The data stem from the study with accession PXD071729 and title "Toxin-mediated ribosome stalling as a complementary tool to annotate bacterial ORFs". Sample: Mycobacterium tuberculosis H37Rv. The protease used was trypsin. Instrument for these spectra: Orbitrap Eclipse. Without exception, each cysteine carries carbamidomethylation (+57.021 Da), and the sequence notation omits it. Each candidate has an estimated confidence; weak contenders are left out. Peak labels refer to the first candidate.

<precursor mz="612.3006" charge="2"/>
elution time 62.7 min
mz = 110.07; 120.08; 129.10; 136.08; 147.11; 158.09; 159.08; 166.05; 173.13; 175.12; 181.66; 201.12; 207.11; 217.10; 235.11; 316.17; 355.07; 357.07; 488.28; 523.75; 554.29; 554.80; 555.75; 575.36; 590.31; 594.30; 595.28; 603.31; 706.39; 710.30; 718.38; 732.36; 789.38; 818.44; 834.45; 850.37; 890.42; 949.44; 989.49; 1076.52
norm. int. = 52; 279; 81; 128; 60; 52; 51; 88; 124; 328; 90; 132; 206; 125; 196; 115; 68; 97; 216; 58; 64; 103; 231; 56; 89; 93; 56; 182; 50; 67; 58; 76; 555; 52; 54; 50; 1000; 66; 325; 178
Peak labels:
890.42,y(8)+
789.38,y(7)+
175.12,y(1)+
989.49,y(9)+
120.08,F immonium
488.28,y(4)+
207.11,a(2)+
235.11,b(2)+
603.31,y(5)+
1076.52,y(10)+
201.12,int. VT
217.10,b(2)-H2O+
173.13,int. VT-CO
316.17,b(3)-H2O+
158.09,y(1)-NH3+
159.08,int. TG
Peptide call: FSVTGEDAIER [0.99]
PTMs: none; Monoisotopic mass: 1222.5830 Da; Error: +3.0 ppm; Explained intensity: 68%; Bonds covered: 7 of 10; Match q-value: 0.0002